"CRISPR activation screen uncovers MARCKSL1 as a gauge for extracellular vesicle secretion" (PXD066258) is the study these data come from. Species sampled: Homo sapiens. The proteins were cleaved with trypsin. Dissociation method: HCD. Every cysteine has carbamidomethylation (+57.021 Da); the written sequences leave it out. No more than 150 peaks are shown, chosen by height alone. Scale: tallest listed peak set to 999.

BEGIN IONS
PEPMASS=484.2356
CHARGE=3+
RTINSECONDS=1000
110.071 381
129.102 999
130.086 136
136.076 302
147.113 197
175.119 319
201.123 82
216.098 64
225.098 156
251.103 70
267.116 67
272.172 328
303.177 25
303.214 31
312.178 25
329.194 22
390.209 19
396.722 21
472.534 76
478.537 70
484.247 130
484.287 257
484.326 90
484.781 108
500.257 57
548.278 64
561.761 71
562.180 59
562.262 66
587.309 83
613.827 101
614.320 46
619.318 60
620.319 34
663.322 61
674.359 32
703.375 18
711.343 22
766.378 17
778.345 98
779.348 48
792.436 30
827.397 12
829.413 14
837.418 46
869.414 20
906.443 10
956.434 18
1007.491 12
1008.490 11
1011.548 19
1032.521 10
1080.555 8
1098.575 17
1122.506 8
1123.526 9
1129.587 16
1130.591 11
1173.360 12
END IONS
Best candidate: NTIDTKDYSTHR (prob. 0.99)
Modified residues: none | Mass error: +0.1 ppm | From protein: HAUS augmin-like complex subunit 3 (HAUS3, Q68CZ6) | Position in protein: 439-450 | Precursor neutral mass: 1449.685 Da | Residues the ladder does not order: N1-T2, S9-T10
Labelled peaks:
110.071 → imm(H)
175.119 → y1
136.076 → imm(Y)
778.345 → y6
561.761 → y9^2
562.262 → y9^2 M+1
216.098 → b2
663.322 → y5
500.257 → y4
779.348 → y6 M+1
312.178 → y2
1007.491 → y8
1008.490 → y8 M+1
906.443 → y7